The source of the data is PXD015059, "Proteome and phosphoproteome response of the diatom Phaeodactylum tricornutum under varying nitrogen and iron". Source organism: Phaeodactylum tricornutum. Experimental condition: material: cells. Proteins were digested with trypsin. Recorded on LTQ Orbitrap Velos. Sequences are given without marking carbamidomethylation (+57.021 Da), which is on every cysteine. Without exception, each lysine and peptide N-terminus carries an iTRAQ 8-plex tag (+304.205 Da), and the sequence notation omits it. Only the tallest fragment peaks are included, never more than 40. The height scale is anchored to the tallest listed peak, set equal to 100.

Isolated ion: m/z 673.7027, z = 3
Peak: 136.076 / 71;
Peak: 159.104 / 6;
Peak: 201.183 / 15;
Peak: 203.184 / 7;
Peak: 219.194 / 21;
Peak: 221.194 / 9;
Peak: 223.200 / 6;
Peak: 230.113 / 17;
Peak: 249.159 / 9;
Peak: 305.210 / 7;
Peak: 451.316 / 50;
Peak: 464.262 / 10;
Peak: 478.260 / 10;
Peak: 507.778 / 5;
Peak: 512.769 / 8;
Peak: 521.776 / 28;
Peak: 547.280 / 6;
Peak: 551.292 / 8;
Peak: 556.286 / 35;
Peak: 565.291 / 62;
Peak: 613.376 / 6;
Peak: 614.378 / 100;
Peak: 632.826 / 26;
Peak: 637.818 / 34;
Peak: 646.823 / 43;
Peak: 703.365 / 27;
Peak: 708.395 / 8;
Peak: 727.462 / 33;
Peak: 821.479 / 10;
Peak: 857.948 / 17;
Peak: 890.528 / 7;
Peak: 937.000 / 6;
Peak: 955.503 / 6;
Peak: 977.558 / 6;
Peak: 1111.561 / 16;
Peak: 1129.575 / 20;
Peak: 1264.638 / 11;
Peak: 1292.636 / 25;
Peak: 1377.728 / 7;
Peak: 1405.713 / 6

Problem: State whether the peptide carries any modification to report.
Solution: No.

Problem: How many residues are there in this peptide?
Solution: The peptide has 11 residues.

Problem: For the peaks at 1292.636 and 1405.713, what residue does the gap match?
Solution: The residue matching the gap of 113.077 is leucine or isoleucine (L/I), residue mass 113.084.

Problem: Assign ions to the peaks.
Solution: y1+ at 451.316 | y2+ at 614.378 | y3+ at 727.462 | y4+ at 890.528 | y5+ at 977.558 | b5+ at 955.503 | b5++ at 478.260 | b6++ at 521.776 | b7+ at 1129.575 | b7++ at 565.291 | b8+ at 1292.636 | b8++ at 646.823 | b9+ at 1405.713 | b9++ at 703.365 | b6-H2O++ at 512.769 | b7-H2O+ at 1111.561 | b7-H2O++ at 556.286 | b8-H2O++ at 637.818 | a8+ at 1264.638 | a9+ at 1377.728 | Imm-Y at 136.076 | whole tag at 305.210

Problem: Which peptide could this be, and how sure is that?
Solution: RTETYSSYIYK
Confidence: almost certain
Also possible: none

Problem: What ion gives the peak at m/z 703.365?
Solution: Peak m/z 703.365 -> b9++: the first 9 residues (RTETYSSYI), charge 2+.

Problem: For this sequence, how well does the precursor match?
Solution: Error -3.5 ppm vs. calculated m/z 673.7051.

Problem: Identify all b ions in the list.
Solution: b5, b6, b7, b8 and b9.